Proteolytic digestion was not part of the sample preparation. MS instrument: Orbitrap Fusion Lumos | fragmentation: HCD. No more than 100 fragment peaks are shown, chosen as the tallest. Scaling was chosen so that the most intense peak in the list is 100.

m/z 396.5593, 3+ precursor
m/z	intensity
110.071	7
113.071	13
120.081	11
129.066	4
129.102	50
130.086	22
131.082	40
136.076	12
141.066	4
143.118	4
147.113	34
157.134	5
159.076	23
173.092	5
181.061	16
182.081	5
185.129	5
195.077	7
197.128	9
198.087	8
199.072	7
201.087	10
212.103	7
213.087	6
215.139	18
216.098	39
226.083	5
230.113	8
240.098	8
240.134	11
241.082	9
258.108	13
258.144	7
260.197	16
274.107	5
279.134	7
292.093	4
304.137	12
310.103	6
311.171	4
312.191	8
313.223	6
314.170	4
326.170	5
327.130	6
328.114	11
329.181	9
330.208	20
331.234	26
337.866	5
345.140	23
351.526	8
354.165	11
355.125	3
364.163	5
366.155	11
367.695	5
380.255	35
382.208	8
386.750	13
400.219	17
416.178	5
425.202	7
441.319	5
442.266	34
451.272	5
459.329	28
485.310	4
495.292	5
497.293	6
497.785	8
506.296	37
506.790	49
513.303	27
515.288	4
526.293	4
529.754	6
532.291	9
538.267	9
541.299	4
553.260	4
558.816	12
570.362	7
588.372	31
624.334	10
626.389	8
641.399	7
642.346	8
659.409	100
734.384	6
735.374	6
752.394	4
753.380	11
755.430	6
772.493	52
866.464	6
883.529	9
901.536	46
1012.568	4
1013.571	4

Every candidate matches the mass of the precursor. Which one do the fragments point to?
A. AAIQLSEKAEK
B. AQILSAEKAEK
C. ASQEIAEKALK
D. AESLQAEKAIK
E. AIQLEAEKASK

Best fit: C
For the b and y ions, the match counts are 2 for A, 3 for B, 14 for C, 9 for D and 3 for E.

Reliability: 0.99
Peak annotations: y1 147.113; y2 260.197; y3 331.234; y4 459.329; y5 588.372; y6 659.409; y6²⁺ 330.208; y7 772.493; y7²⁺ 386.750; y8 901.536; y8²⁺ 451.272; y10²⁺ 558.816; b2 159.076; b4 416.178; y1-H2O 129.102; y1-NH3 130.086; y3-H2O 313.223; y4-H2O 441.319; y5-H2O 570.362; y6-H2O 641.399; y8-H2O 883.529; y8-H2O²⁺ 442.266; y9-NH3 1012.568; y9-H2O²⁺ 506.296; y9-NH3²⁺ 506.790; b2-H2O 141.066; a2 131.082; internal IA-CO 157.134; internal AE-CO 173.092; internal IA 185.129; internal SQ-H2O 198.087; internal AE 201.087; internal SQ 216.098; internal QE-CO 230.113; internal QE-H2O 240.098; internal EK-H2O 240.134; internal QE 258.108; internal EK 258.144; internal AEK-H2O 311.171; internal EIA 314.170; internal SQE-H2O 327.130; internal AEK 329.181; internal SQE 345.140; internal AEKA 400.219; y9-NH3+i 1013.571